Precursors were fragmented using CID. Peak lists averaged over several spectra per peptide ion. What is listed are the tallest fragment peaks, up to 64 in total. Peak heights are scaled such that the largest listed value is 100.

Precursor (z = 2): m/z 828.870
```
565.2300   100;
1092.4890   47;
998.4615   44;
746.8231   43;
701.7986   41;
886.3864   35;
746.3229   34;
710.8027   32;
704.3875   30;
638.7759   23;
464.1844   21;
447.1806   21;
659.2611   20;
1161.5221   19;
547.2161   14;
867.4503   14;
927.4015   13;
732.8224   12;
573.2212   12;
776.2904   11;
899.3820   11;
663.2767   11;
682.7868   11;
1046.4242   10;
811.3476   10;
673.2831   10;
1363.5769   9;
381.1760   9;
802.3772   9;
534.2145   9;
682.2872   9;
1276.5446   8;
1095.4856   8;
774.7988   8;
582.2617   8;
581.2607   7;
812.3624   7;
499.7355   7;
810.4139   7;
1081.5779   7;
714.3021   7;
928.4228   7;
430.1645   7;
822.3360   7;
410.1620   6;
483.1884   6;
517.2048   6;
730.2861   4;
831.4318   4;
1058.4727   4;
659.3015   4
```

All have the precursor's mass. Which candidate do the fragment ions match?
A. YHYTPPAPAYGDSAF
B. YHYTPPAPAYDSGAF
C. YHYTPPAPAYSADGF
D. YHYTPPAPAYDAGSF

It is B, YHYTPPAPAYDSGAF.

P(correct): 0.99
Assignments: 381.18 [y_4] | 447.18 [internal-PAYD] | 464.18 [b_3] | 499.74 [b_9 2+] | 534.21 [internal-PAYDS] | 547.22 [b_4-H2O] | 565.23 [b_4] | 581.26 [b_10 2+] | 638.78 [b_11 2+] | 659.26 [y_6] | 673.28 [b_12-H2O 2+] | 682.29 [b_12 2+] | 682.79 [b_12 2+ 13C] | 701.80 [b_13-H2O 2+] | 710.80 [b_13 2+] | 730.29 [y_7] | 746.32 [b_14 2+] | 746.82 [b_14 2+ 13C] | 812.36 [b_7-H2O] | 927.40 [b_8] | 998.46 [b_9] | 1092.49 [y_11] | 1161.52 [b_10] | 1276.54 [b_11] | 1363.58 [b_12]